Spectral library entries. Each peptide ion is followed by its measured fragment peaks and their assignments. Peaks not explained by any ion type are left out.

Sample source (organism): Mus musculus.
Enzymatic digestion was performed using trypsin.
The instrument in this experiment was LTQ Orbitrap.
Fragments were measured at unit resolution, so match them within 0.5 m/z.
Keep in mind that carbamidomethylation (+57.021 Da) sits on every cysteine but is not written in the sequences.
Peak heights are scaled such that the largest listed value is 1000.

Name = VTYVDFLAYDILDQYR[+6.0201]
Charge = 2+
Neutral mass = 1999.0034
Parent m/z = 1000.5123
mass;norm. int.;label
587.24;1000;y4+
1413.48;854;b12+
928.44;584;y7+
1162.51;443;y9+
1091.61;425;y8+
1819.65;344;b15+
700.48;314;y5+
472.35;268;y3+
1414.57;266;b12+ M+1
909.34;263;b8+
1072.31;252;b9+
1300.38;211;b11+
1275.63;209;y10+
1820.71;185;b15+ M+1
838.12;178;b7+
1395.51;172;b12-H2O+
1187.31;153;b10+
1656.63;147;b14+
344.28;120;y2+
570.23;117;y4-NH3+
929.50;115;y7+ M+1
910.45;97;b8+ M+1
1054.32;92;b9-H2O+
1282.54;91;b11-H2O+
1801.95;74;b15-H2O+
1163.56;67;y9+ M+1
1396.45;67;b12-H2O+ M+1
Estimated probability: 99%

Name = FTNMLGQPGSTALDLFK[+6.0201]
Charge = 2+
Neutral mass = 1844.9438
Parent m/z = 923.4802
mass;norm. int.;label
1054.45;1000;y10+
1239.62;304;y12+
775.33;229;b7-NH3+
792.24;223;b7+
1352.65;80;y13+
607.16;77;b5+
1036.45;73;y10-H2O+
1182.64;65;y11+
774.38;64;b7-H2O+
664.26;60;b6+
813.23;49;y7+
511.23;49;y4-NH3+
494.12;48;b4+
528.33;46;y4+
647.08;45;b6-NH3+
589.23;42;b5-H2O+
1165.53;40;y11-NH3+
776.45;39;b7-NH3+ M+1
Estimated probability: 99%

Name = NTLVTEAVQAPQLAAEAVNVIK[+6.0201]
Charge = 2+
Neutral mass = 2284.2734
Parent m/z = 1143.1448
mass;norm. int.;label
1258.52;1000;y12+
1259.59;594;y12+ M+1
1329.61;538;y13+
1027.31;423;b10+
810.23;290;b8-H2O+
1010.34;262;b10-NH3+
1457.65;254;y14+
1330.67;247;y13+ M+1
828.23;179;b8+
1009.33;177;b10-H2O+
1028.46;169;b10+ M+1
712.25;139;b7-NH3+
1627.60;123;y16+
1806.85;104;b18+
849.43;103;y8+
1436.41;99;b14+
1011.47;74;b10-NH3+ M+1
1033.44;66;y10+
829.30;62;b8+ M+1
649.43;52;y6+
1857.86;51;y18+
658.03;49;b6+
1636.69;42;b16+
1252.53;40;b12+
1490.63;35;b15-NH3+
1628.65;35;y16+ M+1
1419.55;32;b14-NH3+
1437.25;29;b14+ M+1
Estimated probability: 99%

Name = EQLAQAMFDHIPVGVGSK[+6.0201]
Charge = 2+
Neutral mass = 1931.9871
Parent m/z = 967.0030
mass;norm. int.;label
649.34;1000;y7+
1284.45;584;b11+
1266.43;384;b11-H2O+
1285.61;364;b11+ M+1
650.35;270;y7+ M+1
957.93;260;precursor-H2O++
899.57;201;y9+
1292.50;166;y12+
1161.57;152;y11+
1363.61;149;y13+
623.28;147;b6-H2O+
453.26;135;y5+
762.36;127;y8+
746.55;112;y14++
1480.56;107;b13+
1153.43;102;b10-H2O+
1293.45;96;y12+ M+1
1171.43;89;b10+
1481.57;89;b13+ M+1
1014.56;76;y10+
900.54;76;y9+ M+1
1364.70;68;y13+ M+1
781.90;67;y15++
1172.39;63;b10+ M+1
1162.56;61;y11+ M+1
1015.68;61;y10+ M+1
1619.76;60;b15-NH3+
1636.86;55;b15+
631.40;53;y7-H2O+
1463.66;51;b13-NH3+
1618.68;48;b15-H2O+
353.14;37;b3-H2O+
424.25;37;b4-H2O+
1562.84;35;y15+
1474.59;34;y14-NH3+
Estimated probability: 99%